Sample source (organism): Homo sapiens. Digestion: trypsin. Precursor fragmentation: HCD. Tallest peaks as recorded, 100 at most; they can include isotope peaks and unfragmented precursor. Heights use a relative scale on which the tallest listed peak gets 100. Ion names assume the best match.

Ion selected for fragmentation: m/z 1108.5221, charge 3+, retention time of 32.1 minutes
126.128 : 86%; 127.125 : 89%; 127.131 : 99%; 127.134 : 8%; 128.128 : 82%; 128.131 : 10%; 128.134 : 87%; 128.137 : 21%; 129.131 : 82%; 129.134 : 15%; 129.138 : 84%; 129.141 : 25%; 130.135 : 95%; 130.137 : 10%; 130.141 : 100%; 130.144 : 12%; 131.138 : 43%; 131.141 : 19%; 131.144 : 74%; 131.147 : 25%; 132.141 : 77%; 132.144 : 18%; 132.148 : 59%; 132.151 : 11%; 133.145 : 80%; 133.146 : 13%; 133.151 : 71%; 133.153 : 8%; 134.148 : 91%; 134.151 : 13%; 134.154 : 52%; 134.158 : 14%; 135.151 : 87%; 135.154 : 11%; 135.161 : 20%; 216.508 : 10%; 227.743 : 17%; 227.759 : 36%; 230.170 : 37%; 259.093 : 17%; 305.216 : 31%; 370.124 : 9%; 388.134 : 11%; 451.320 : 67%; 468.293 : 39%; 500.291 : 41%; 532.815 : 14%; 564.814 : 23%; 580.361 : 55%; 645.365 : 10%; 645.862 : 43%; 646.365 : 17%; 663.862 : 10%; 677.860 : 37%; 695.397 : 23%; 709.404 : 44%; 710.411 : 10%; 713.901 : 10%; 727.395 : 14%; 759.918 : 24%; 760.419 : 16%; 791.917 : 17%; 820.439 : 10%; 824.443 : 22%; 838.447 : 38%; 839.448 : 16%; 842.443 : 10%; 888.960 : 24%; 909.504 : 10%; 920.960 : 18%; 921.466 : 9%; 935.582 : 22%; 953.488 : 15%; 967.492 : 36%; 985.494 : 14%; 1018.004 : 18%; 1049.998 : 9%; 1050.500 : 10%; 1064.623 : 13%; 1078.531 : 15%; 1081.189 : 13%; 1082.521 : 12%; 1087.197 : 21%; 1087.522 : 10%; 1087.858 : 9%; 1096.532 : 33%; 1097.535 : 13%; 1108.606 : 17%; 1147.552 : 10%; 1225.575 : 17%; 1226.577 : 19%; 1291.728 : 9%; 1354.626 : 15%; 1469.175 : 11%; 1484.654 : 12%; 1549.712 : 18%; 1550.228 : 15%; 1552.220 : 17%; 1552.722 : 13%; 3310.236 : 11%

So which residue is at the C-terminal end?
Lysine, i.e. K.

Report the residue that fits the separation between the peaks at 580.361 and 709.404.
The difference is 129.043, which corresponds to glutamate (E), residue mass 129.043.

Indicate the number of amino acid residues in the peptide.
It contains 19 residues.

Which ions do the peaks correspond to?
* 451.320 = y(1) +K(tmtpro)
* 580.361 = y(2) +E
* 709.404 = y(3) +E
* 838.447 = y(4) +E
* 967.492 = y(5) +E
* 1096.532 = y(6) +E
* 1225.575 = y(7) +E
* 1354.626 = y(8) +E
* 500.291 = b(3)++ +(tmtpro)-M(ox)K(tmtpro)D
* 564.814 = b(4)++ +E
* 677.860 = b(6)++ +PE
* 727.395 = b(7)++ +V
* 791.917 = b(8)++ +E
* 920.960 = b(10)++ +EE
* 1049.998 = b(12)++ +EE
* 820.439 = y(4)-H2O
* 935.582 = b(3)-CH4SO
* 1064.623 = b(4)-CH4SO
* 1087.197 = p-CH4SO+++
* 259.093 = EE internal
* 370.124 = EEE-H2O internal
* 388.134 = EEE internal
* 305.216 = cleaved tag
* 126.128 = reporter
* 127.125 = reporter
* 127.131 = reporter
* 127.134 = reporter
* 128.128 = reporter
* 128.131 = reporter
* 128.134 = reporter
* 128.137 = reporter
* 129.131 = reporter
* 129.134 = reporter
* 129.138 = reporter
* 129.141 = reporter
* 130.135 = reporter
* 130.137 = reporter
* 130.141 = reporter
* 130.144 = reporter
* 131.138 = reporter
* 131.141 = reporter
* 131.144 = reporter
* 131.147 = reporter
* 132.141 = reporter
* 132.144 = reporter
* 132.148 = reporter
* 132.151 = reporter
* 133.145 = reporter
* 133.146 = reporter
* 133.151 = reporter
* 133.153 = reporter
* 134.148 = reporter
* 134.151 = reporter
* 134.154 = reporter
* 134.158 = reporter
* 135.151 = reporter
* 135.154 = reporter
* 135.161 = reporter
* 710.411 = y(3) 13C
* 839.448 = y(4) 13C
* 921.466 = b(10)++ 13C
* 1050.500 = b(12)++ 13C
* 1087.522 = p-CH4SO+++ 13C
* 1087.858 = p-CH4SO+++ 13C2
* 1097.535 = y(6) 13C
* 1226.577 = y(7) 13C

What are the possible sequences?
(tmtpro)-M(ox)K(tmtpro)DEPEVEEEEEEEEEEEK(tmtpro) [0.99]